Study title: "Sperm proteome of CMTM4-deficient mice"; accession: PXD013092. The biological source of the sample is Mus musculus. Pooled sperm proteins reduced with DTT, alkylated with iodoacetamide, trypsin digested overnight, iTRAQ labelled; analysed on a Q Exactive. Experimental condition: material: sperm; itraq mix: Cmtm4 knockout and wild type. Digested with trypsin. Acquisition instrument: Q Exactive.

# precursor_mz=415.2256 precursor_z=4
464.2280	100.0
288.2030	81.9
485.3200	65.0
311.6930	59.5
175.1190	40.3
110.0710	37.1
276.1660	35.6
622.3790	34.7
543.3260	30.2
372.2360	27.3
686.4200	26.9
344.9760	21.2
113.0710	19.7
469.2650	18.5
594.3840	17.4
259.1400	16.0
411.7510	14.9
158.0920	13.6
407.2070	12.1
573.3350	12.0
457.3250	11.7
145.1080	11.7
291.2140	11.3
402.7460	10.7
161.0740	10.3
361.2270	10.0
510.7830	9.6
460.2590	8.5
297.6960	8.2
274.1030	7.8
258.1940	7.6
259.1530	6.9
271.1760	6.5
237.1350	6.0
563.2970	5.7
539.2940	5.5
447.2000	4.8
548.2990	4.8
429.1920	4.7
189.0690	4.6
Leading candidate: (+144.10)-NLLHVTDTGVGMTR
Assignment confidence: very high, 99%
Alternatives: nothing close
Mods: an iTRAQ 4-plex tag on the N-terminus; Molecular formula: C67[13C]3H120N21[15N]O22S; Calculated monoisotopic mass: 1656.8739 Da; Precursor mass error: -0.4 ppm; Share of listed intensity explained: 73%; Neutral mass: 1656.873 Da
Assigned peaks: imm H at 110.0710, whole tag at 145.1080, y1-NH3+ at 158.0920, internal-GM-CO at 161.0740, y1+ at 175.1190, internal-GM at 189.0690, internal-HV at 237.1350, y2-NH3+ at 259.1400, b1+ at 259.1530, internal-DTG at 274.1030, y2+ at 276.1660, b4++ at 311.6930, b5++ at 361.2270, b2+ at 372.2360, b6-H2O++ at 402.7460, y3+ at 407.2070, b6++ at 411.7510, y4-NH3+ at 447.2000, a3+ at 457.3250, b7-H2O++ at 460.2590, y4+ at 464.2280, b7++ at 469.2650, b3+ at 485.3200, b8-H2O++ at 510.7830, b9-H2O++ at 539.2940, b9++ at 548.2990, y5+ at 563.2970, a4+ at 594.3840, b4+ at 622.3790